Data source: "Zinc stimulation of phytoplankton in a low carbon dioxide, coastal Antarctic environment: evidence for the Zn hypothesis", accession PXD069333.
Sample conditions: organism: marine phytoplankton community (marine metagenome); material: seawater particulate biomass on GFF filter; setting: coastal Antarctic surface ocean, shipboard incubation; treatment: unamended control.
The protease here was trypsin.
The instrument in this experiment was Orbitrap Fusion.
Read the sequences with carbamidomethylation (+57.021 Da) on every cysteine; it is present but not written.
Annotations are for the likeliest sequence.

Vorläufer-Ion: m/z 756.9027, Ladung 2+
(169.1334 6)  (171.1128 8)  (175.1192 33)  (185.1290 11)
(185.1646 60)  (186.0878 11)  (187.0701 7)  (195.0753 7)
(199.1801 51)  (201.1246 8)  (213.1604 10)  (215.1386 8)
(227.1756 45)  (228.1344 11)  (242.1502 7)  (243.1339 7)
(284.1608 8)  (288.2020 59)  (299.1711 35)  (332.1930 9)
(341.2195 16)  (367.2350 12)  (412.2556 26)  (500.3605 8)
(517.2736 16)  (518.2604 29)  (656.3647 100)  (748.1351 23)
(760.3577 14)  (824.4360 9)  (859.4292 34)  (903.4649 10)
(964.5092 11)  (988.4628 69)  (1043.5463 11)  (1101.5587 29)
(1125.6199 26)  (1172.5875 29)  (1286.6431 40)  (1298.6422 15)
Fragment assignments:
y1	175.1192
int. AL	185.1290
int. NA	186.0878
a2	199.1801
int. LE-28	215.1386
b2	227.1756
int. LN	228.1344
int. LE	243.1339
y2	288.2020
int. LNA	299.1711
b3	341.2195
b4	412.2556
y4	517.2736
y6	760.3577
y7	859.4292
y8	988.4628
y9	1101.5587
y10	1172.5875
y11	1286.6431
Assignment: ILNALEVQDNDIR
Confidence: 99%
Modifications: none
Elemental formula: C64H109N19O23
Intensity explained: 59%
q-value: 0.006
Cleavage: one end was not made by the enzyme